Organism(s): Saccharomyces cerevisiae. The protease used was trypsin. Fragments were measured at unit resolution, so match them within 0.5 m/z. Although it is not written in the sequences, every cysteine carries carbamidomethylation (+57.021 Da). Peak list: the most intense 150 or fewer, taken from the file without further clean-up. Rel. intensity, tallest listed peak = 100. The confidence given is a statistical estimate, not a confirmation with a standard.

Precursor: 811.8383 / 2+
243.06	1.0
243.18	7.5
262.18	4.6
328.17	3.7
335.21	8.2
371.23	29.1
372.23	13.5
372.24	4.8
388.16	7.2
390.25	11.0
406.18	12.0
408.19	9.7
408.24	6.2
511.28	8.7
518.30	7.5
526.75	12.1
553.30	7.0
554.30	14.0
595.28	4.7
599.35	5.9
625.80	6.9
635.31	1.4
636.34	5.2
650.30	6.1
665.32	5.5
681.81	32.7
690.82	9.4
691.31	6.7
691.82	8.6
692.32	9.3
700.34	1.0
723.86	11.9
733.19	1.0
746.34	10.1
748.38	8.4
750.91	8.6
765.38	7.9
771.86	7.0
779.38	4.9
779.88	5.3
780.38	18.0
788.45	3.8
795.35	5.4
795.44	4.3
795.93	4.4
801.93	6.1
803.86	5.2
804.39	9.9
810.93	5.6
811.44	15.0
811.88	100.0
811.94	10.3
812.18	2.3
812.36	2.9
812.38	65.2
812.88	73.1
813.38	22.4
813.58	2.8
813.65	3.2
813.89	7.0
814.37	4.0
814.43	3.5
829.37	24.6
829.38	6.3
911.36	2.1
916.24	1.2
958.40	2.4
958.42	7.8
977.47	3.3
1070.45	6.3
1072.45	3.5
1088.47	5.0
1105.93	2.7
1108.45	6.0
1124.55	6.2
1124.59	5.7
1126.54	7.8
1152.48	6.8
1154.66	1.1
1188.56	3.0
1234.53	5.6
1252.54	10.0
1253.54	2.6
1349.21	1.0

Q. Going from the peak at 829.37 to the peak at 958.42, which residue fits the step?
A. Here the gap is 129.05, a match for glutamate (E) with its residue mass of 129.04.

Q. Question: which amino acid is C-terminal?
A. Lysine, symbol K.

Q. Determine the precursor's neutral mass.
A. The calculation (m/z − 1.00728) × 2 returns 1621.662 Da.

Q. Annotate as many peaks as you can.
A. 243.18 [b(2)], 262.18 [y(2)], 371.23 [b(3)], 390.25 [y(3)], 518.30 [b(4)], 553.30 [y(4)], 665.32 [b(5)], 690.82 [y(10)++], 700.34 [y(5)], 829.37 [y(6)], 958.42 [y(7)], 1070.45 [b(8)], 1088.47 [y(8)-NH3], 1234.53 [y(9)-H2O], 1252.54 [y(9)], 1253.54 [y(9) isotope]

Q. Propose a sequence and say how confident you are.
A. IEQFM[Oxidation]EEM[Oxidation]YQDK
How sure: 99%
Runners-up: none

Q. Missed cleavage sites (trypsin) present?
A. It has none.

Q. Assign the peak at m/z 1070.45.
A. m/z 1070.45 represents b(8), namely the first 8 residues (IEQFMEEM), charge 1+.